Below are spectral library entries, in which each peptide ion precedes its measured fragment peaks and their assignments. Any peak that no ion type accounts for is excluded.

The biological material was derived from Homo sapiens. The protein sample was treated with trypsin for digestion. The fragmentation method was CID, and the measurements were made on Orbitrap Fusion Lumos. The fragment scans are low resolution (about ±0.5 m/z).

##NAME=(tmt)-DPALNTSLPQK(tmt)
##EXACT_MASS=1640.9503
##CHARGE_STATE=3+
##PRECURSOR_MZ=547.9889
n,Ion m/z,Relative intensity,assignment
1,301.22,46,y3++
2,376.27,13,y1
3,421.24,4,b6++
4,455.80,10,b7-H2O++
5,504.39,7,y2
6,505.32,3,y2 isotope
7,512.38,100,b8-H2O++
8,521.37,24,b8++
9,542.15,9,p-H2O+++
10,601.44,70,y3
11,602.36,7,y3 isotope
12,714.55,2,y4
13,910.58,4,b7-H2O
14,928.64,3,b7
15,1041.59,18,b8
16,1042.61,4,b8 isotope
$$$$
Estimated confidence: strong

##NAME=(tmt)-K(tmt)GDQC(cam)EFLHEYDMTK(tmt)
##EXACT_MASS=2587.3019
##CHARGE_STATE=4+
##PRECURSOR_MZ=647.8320
n,Ion m/z,Relative intensity,assignment
1,376.32,28,y1
2,377.30,8,y1 isotope
3,380.33,24,b3++
4,477.36,28,y2
5,478.48,5,y2 isotope
6,525.55,39,b9+++
7,576.75,13,y7++
8,589.04,10,b6++
9,608.37,21,y3
10,609.42,9,y3 isotope
11,622.89,45,b11+++
12,626.50,9,b2-H2O
13,661.28,100,b12+++
14,704.99,27,b13+++
15,719.12,65,b8++
16,723.45,26,y4
17,724.46,9,y4 isotope
18,787.56,14,b9++
19,886.49,24,y5
20,887.45,10,y5 isotope
21,915.59,6,y12++
22,1015.43,11,y6
23,1016.53,4,y6 isotope
$$$$
Estimated confidence: very strong

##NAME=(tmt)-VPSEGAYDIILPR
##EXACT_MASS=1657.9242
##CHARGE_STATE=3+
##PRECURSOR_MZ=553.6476
n,Ion m/z,Relative intensity,assignment
1,272.16,32,y2
2,329.24,6,b1
3,385.34,62,y3
4,386.26,19,y3 isotope
5,445.46,10,y7++
6,467.49,21,b7++
7,498.37,49,y4
8,499.37,15,y4 isotope
9,509.40,34,y9++
10,525.03,12,b8++
11,581.30,52,b9++
12,611.43,10,y5
13,628.92,5,b10-H2O++
14,637.80,59,b10++
15,642.39,26,b4
16,694.72,100,b11++
17,699.39,8,b5
18,726.50,18,y6
19,727.47,9,y6 isotope
20,770.41,23,b6
21,771.49,12,b6 isotope
22,889.54,5,y7
23,1048.52,9,b8
$$$$
Estimated confidence: very strong